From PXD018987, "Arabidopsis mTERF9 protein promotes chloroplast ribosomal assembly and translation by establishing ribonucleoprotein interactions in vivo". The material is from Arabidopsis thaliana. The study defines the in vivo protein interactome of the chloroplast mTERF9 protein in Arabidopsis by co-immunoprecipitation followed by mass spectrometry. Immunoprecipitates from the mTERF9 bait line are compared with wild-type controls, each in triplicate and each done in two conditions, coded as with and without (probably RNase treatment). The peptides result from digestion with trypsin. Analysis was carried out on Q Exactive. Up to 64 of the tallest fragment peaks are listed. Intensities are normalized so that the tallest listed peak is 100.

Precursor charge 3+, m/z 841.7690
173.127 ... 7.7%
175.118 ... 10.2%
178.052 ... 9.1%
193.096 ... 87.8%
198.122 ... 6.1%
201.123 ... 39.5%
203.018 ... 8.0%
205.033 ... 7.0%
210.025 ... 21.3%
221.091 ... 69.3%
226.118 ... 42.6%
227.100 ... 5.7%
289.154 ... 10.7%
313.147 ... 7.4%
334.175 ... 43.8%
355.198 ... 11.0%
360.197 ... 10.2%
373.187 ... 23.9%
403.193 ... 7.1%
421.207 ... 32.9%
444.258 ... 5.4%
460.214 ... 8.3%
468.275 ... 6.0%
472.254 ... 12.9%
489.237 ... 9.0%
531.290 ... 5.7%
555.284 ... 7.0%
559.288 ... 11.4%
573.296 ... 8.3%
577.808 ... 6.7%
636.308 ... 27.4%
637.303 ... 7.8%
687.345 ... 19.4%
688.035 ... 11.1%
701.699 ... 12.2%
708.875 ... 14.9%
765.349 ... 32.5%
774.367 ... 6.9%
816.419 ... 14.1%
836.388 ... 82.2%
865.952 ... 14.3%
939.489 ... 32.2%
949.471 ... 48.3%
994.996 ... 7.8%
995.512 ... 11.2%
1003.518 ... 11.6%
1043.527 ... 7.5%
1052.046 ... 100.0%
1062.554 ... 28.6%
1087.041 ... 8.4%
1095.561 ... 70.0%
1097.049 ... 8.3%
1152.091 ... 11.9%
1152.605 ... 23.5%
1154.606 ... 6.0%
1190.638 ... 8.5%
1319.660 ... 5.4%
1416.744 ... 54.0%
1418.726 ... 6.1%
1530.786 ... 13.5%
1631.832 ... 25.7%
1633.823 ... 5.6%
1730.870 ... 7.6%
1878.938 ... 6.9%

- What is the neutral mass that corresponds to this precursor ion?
  2522.285 Da [(m/z − 1.00728) × 3].

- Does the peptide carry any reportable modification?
  No, none to report.

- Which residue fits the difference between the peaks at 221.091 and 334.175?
  The residue matching the gap of 113.084 is leucine or isoleucine (L/I), residue mass 113.084.

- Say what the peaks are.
  y1	175.12
y3	360.20
y4	489.24
y5	636.31
y6	765.35
y7	836.39
y8	949.47
y9	1062.55
y10	1190.64
y12	1416.74
y12++	708.88
y13	1530.79
y14	1631.83
y14++	816.42
y15++	865.95
y16++	939.49
y17++	1003.52
y18++	1052.05
y19++	1095.56
y20++	1152.09
b2	221.09
b3	334.18
b4	421.21
y17-NH3++	995.00
y18-NH3++	1043.53
y19-NH3++	1087.04
b4-H2O	403.19
a2	193.10
int(IS-CO)	173.13
int(PQ-CO)	198.12
int(IS)	201.12
int(PQ)	226.12
int(PE)	227.10
int(SPQ)	313.15
int(PEK)	355.20
int(PQF)	373.19
int(SPQF)	460.21
int(PQFV)	472.25
int(PQFVTN)	687.35

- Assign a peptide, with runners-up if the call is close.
  GYISPQFVTNPEKLLAEFENAR (99%)

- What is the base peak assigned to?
  The m/z 1052.046 peak is y18++, meaning the last 18 residues (PQFVTNPEKLLAEFENAR), charge 2+.